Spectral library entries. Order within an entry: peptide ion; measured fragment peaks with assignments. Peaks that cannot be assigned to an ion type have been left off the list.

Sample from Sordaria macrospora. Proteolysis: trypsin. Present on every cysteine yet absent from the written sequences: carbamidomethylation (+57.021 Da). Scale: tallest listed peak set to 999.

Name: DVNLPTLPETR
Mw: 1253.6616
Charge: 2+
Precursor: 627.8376
ProductMz	Abundance	assignment
87.056	49	immonium N
175.119	24	y1
187.108	157	a2
199.108	14	int(PT)
200.139	75	int(NL-CO)
215.103	182	b2
228.134	21	int(NL)
276.167	56	y2
311.134	22	b3-H2O
329.145	384	b3
407.225	58	y7(2+)
414.235	20	a4
442.230	46	b4
485.237	30	y4-NH3
502.262	107	y4
615.347	28	y5
716.394	46	y6
795.436	39	y7-H2O
796.424	11	y7-NH3
813.446	999	y7
926.529	49	y8
1040.570	43	y9
END
How sure: confident

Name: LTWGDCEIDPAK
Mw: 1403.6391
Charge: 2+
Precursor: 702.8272
ProductMz	Abundance	assignment
129.102	84	y1-H2O
130.087	52	y1-NH3
141.102	12	int(PA-CO)
147.113	171	y1
159.092	920	immonium W
169.098	46	int(PA)
187.144	307	a2
197.129	22	b2-H2O
200.140	19	y2-H2O
215.139	171	b2
218.150	88	y2
244.108	49	int(WG)
260.140	164	int(TW-CO)
270.124	42	int(TW-H2O)
288.134	98	int(TW)
290.081	43	int(CE)
297.193	39	y3-H2O
315.202	933	y3
359.136	71	int(WGD)
383.210	55	b3-H2O
403.167	19	int(CEI)
405.105	25	int(DCE)
412.221	15	y4-H2O
430.230	253	y4
440.228	21	b4-H2O
462.128	35	int(GDCE)
518.193	47	int(DCEI)
519.168	11	int(WGDC)
543.313	111	y5
587.246	40	y10-NH3(2+)
595.763	33	y10(2+)
654.342	11	y6-H2O
672.353	74	y6
832.386	192	y7
947.412	200	y8
986.422	14	y9-H2O
1004.436	999	y9
1190.515	365	y10
1291.552	50	y11
END
How sure: confident

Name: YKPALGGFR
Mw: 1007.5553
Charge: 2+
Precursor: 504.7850
ProductMz	Abundance	assignment
84.081	72	immonium K-NH3
86.097	85	immonium L/I
120.081	54	immonium F
136.076	112	immonium Y
141.102	41	int(PA-CO)
169.097	72	int(PA)
175.118	31	y1
275.138	51	b2-NH3
282.181	19	int(PAL)
292.165	107	b2
359.205	78	y7(2+)
423.250	18	y8(2+)
436.230	69	y4
549.315	104	y5
620.352	96	y6
700.378	20	y7-NH3
717.404	999	y7
1008.554	28	prec
END
How sure: confident

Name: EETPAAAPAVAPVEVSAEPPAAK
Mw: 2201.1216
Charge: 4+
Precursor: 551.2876
ProductMz	Abundance	assignment
169.097	226	int(PA)
169.134	133	int(PV-CO)
171.113	24	int(AV)
173.091	26	int(AE-CO)
187.108	41	int(VS)
195.113	27	int(PP)
197.128	116	int(PV)
201.087	52	int(AE)
201.123	61	y2-NH3
218.149	41	y2
231.097	21	a2
240.134	169	int(PAA)
241.081	35	b2-H2O
242.150	18	y5(2+)
258.144	23	int(VSA)
259.093	26	b2
266.150	54	int(PPA)
268.165	156	int(PAV)
288.118	15	int(SAE)
298.138	31	int(AEP)
311.170	81	int(PAAA)
326.171	268	int(PVE)
337.186	76	int(PPAA)
339.202	177	int(APAV)
342.128	66	b3-H2O
360.138	30	b3
386.241	142	y4
397.205	71	int(APVE)
425.238	50	int(PVEV)
436.255	43	int(PAVAP)
439.182	44	b4-H2O
483.292	999	y5
510.220	125	b5-H2O
528.227	19	b5
535.326	78	int(PAVAPV)
581.254	125	b6-H2O
594.324	100	y6-H2O
599.266	128	b6
612.336	151	y6
652.295	165	b7-H2O
670.305	172	b7
683.371	209	y7
752.389	26	y8-H2O
770.402	419	y8
838.388	40	b9
869.471	63	y9
873.458	16	y19(2+)
937.450	14	b10
980.503	17	y10-H2O
998.508	64	y10
1008.489	65	b11
1194.627	81	y12
END
How sure: confident